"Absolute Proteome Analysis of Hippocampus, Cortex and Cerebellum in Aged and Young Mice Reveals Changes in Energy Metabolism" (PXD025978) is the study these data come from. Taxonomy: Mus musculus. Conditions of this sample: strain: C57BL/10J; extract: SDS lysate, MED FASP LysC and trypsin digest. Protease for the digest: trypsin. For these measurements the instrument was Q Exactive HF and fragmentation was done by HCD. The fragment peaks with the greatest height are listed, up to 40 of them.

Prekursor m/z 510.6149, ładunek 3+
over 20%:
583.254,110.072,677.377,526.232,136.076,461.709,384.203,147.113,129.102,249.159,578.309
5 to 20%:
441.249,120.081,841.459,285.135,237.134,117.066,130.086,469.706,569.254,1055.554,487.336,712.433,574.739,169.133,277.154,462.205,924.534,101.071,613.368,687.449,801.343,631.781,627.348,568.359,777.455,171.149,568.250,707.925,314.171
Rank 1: IYVVDVGSEPRAPK (confidence 90%)
Modifications: none; Molecular formula: C69H112N18O21; Calculated mass: 1528.8249 Da; Neutral mass: 1528.823 Da; Stretches of unproven order: I1-Y2, D5-V6, G7-E9, P10-P13
Fragment annotation:
| m/z | ion |
|---|---|
| 136.08 | imm(Y) |
| 384.20 | y(7)-NH3^2 |
| 147.11 | y(1) |
| 129.10 | y(1)-H2O |
| 249.16 | a(2) |
| 841.46 | y(8) |
| 130.09 | y(1)-NH3 |
| 1055.55 | y(10) |
| 277.15 | b(2) |
| 627.35 | y(12)^2 |
| 568.36 | y(5) |
| 314.17 | internal VVD |